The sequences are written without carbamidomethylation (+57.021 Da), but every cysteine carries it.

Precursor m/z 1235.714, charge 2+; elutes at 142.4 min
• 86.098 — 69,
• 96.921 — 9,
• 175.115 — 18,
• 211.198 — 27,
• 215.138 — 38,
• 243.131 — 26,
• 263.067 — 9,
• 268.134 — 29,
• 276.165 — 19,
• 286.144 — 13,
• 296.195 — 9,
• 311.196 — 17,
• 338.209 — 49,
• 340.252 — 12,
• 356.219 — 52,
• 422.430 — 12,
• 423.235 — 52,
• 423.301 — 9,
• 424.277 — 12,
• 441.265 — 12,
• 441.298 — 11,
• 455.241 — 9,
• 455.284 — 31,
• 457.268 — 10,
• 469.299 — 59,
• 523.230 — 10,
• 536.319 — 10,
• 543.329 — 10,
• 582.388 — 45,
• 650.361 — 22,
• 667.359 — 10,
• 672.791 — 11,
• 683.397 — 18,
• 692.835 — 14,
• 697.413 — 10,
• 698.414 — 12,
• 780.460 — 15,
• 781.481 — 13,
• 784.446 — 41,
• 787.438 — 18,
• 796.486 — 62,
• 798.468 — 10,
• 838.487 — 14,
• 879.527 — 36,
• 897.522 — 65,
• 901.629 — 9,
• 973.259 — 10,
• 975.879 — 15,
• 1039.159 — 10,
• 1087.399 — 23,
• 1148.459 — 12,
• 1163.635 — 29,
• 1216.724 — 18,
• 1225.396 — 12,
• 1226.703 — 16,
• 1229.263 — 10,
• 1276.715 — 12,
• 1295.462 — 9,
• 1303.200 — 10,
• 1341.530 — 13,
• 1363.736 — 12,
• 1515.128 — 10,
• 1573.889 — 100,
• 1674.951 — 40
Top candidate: ELLLLDVTPLSLGIETLGGIFTR, confident, 98%
Modifications: none | Formula: C114H192N26O34 | Intensity explained: 62% | Cleavages seen: 14 of 22 | Neutral mass: 2469.413 Da | Order taken from the database: E1-L2, P9-L10, G13-L17, T22-R23
Fragment annotation:
| m/z | ion |
|---|---|
| 1573.89 | y15 |
| 86.10 | imm L/I |
| 897.52 | b8 |
| 796.49 | b7 |
| 469.30 | b4 |
| 356.22 | b3 |
| 423.24 | y3 |
| 338.21 | b3-H2O |
| 582.39 | b5 |
| 1674.95 | y16 |
| 215.14 | a2 |
| 879.53 | b8-H2O |
| 455.28 | LLLD internal |
| 1163.64 | y11 |
| 243.13 | b2 |
| 650.36 | y6 |
| 276.17 | y2 |
| 787.44 | y15++ |
| 1226.70 | precursor-H2O++ |
| 1363.74 | y13 |
| 1276.72 | y12 |
| 536.32 | y4 |
| 697.41 | b6 |
| 457.27 | IETL internal |

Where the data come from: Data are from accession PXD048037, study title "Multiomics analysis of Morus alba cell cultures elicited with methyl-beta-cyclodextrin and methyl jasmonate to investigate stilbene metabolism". Taxon: Morus alba. Recorded for this sample: material: suspension culture cells; extract: total protein, phenol extraction, tryptic digest. Protein digestion was performed with trypsin. Acquired on 6550 iFunnel Q-TOF LC/MS with CID.